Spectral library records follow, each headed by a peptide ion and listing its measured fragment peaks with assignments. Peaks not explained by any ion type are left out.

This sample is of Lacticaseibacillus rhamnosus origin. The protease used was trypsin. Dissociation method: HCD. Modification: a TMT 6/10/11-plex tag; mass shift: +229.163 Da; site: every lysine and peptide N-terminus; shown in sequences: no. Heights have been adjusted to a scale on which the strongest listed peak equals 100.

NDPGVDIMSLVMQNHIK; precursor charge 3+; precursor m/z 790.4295
110.071: 22 [immonium H] / 230.171: 20 [whole tag] / 376.276: 100 [y1] / 459.241: 92 [b2] / 489.359: 67 [y2] /
613.312: 16 [b4] / 626.419: 35 [y3] / 712.383: 21 [b5] / 740.464: 44 [y4] / 784.752: 16 [precursor-NH3 3+] /
785.092: 35 [precursor-NH3 3+ isotope] / 827.411: 83 [b6] / 851.497: 15 [y5-NH3] / 868.523: 26 [y5] / 940.493: 42 [b7] /
999.559: 57 [y6] / 1071.535: 16 [b8] / 1140.557: 26 [b9-H2O] / 1158.566: 31 [b9] / 1271.653: 19 [b10] /
1298.754: 14 [y9] / 1429.781: 15 [y10]
How sure: 0.99